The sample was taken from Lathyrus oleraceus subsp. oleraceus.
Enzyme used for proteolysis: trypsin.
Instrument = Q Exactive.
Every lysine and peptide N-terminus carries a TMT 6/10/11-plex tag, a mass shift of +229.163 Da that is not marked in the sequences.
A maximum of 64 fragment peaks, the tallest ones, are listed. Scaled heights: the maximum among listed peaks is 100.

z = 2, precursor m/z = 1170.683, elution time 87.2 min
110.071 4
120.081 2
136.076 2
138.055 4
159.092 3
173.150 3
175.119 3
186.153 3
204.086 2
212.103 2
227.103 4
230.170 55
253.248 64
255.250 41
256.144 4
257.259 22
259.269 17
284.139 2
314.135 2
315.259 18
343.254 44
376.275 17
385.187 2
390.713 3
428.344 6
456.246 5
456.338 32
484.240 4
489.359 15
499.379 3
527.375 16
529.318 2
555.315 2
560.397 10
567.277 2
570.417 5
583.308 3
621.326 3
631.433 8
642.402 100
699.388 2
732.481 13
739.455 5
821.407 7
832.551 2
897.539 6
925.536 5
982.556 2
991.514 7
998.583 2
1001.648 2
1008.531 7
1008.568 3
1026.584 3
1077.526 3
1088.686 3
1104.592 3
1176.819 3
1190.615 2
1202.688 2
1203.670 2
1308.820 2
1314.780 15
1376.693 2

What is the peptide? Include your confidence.
LLADPWTPESGLVTAALK (0.99)

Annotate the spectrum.
  642.402 b4
  230.170 intact tag
  343.254 b1
  456.338 b2
  315.259 a1
  376.275 y1
  527.375 b3
  1314.780 y11
  489.359 y2
  732.481 y5
  560.397 y3
  631.433 y4
  428.344 a2
  897.539 a6
  925.536 b6
  739.455 b5
  227.103 PE internal
  484.240 PESGL internal
  256.144 PW-CO internal
  583.308 PESGLV internal
  1008.568 b7-H2O
  499.379 a3
  159.092 imm(W)
  1088.686 y9
  1026.584 b7
  998.583 a7
  1001.648 y8
  284.139 PW internal
  314.135 PES internal
  385.187 PWT internal